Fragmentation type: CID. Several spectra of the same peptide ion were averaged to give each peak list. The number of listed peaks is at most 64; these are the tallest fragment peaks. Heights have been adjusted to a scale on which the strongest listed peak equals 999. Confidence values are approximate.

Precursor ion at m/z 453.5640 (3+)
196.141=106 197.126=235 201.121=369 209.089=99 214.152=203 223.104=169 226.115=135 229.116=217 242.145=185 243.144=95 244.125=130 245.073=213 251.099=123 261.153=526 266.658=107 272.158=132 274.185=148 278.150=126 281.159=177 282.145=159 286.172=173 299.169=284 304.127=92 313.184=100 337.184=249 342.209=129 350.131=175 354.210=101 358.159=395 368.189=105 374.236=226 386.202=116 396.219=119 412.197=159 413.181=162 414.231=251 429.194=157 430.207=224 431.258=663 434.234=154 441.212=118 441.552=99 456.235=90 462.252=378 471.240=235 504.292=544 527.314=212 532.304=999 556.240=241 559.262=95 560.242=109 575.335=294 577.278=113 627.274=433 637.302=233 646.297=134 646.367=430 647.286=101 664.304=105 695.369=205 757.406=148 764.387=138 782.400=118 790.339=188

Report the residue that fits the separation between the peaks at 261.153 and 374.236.
Delta = 113.083; match: leucine or isoleucine (L/I) (residue mass 113.084).

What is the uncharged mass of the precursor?
The neutral mass is 1357.670 Da, from (m/z − 1.00728) × 3.

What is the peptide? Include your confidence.
QIGMFSYTGLNK
Confidence: 99%
Also possible: none close

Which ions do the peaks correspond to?
y2+ +NK 261.153
y3+ +L 374.236
y4+ +G 431.258
y5+ +T 532.304
y5++ 266.658
y6+ +Y 695.369
y7+ +S 782.400
y10++ +GMF 559.262
b2+ +QI 242.145
b3+ +G 299.169
b4+ +M 430.207
b5+ +F 577.278
b6+ +S 664.304
y2-H2O+ 243.144
y2-NH3+ 244.125
y4-NH3+ 414.231
y7-H2O+ 764.387
y8-H2O++ 456.235
b3-H2O+ 281.159
b3-NH3+ 282.145
b4-H2O+ 412.197
b4-NH3+ 413.181
b5-NH3+ 560.242
b6-H2O+ 646.297
b6-NH3+ 647.286
a2+ 214.152
int(SY-CO) 223.104
int(SY) 251.099
int(TGL) 272.158
int(TGLN) 386.202

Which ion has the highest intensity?
m/z 532.304 represents y5+, namely the last 5 residues (TGLNK), charge 1+.

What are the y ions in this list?
y2, y3, y4, y5, y6, y7 and y10.

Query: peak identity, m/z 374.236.
That peak, m/z 374.236, is y3+: the last 3 residues (LNK), charge 1+.